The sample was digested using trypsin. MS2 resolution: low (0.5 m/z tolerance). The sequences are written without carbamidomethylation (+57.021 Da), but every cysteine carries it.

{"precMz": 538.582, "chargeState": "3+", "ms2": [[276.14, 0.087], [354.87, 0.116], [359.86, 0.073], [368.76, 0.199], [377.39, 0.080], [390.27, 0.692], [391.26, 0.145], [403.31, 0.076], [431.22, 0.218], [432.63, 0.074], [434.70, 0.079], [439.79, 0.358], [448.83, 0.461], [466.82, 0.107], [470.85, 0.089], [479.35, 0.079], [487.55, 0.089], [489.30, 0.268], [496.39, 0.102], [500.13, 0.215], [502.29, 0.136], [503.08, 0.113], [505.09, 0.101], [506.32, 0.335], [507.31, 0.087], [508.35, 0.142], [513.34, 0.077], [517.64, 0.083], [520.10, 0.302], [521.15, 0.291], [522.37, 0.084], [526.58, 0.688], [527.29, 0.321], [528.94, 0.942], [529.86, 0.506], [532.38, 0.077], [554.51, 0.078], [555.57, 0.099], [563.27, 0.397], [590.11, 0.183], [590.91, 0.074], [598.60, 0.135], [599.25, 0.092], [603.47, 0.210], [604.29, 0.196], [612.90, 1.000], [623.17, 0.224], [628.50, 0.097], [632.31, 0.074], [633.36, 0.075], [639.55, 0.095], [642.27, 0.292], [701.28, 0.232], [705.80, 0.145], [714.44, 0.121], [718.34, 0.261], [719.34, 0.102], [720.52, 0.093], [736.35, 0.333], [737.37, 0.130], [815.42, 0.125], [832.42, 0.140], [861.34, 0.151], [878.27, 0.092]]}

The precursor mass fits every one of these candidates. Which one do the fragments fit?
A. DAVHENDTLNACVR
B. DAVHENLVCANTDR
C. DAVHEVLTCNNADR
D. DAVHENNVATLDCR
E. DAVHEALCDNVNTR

E - DAVHEALCDNVNTR. A count of matched b and y ions gives 8 for A, 12 for B, 4 for C, 7 for D and 18 for E.

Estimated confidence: 99%
Marked peaks: 276.14 y2+, 390.27 y3+, 489.30 y4+, 603.47 y5+, 718.34 y6+, 439.79 y7++, 496.39 y8++, 714.44 y12++, 736.35 b7+, 368.76 b7++, 448.83 b8++, 506.32 b9++, 563.27 b10++, 612.90 b11++, 701.28 y6-NH3+, 391.26 y3+ 13C, 719.34 y6+ 13C, 737.37 b7+ 13C